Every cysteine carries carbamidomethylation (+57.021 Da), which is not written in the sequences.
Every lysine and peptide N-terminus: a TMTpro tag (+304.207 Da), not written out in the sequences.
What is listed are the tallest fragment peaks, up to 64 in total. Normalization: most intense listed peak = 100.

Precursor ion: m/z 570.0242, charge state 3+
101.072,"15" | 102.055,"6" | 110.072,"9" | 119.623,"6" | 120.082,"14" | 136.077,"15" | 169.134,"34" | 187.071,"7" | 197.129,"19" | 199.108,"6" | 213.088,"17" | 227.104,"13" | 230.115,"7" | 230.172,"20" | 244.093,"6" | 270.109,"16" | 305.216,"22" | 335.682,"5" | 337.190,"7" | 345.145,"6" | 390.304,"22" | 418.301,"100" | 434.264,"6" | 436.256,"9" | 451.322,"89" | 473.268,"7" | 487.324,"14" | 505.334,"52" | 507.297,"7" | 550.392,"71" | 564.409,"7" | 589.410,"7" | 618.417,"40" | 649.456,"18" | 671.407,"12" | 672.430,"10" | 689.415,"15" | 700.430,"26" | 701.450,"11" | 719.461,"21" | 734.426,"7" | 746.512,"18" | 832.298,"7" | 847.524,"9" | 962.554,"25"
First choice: LSLTQDPVVK
Posterior probability: 99%
Chemical formula: C65[13C]14H136N14[15N]4O22; Calculated mass: 1707.0428 Da; Intensity explained: 72%; Backbone bonds with an ion: 9 of 9; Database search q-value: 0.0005; Protein match: Heat shock 70 kDa protein 4L (Hspa4l, P48722); Location: 758-767; Precursor neutral mass: 1707.051 Da
Annotation:
451.322: y1
550.392: y2
649.456: y3
746.512: y4
418.301: b1
505.334: b2
618.417: b3
719.461: b4
847.524: b5
962.554: b6
487.324: b2-18
701.450: b4-18
390.304: a1
169.134: int. PV-28
197.129: int. PV
213.088: int. DP
230.115: int. TQ
244.093: int. QD
345.145: int. TQD
101.072: immonium Q
305.216: intact tag

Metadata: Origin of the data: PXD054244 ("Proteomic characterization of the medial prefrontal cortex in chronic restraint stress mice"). This sample is of Mus musculus origin. The sample: material: medial prefrontal cortex. Proteolysis: trypsin. Recorded on Orbitrap Fusion Lumos.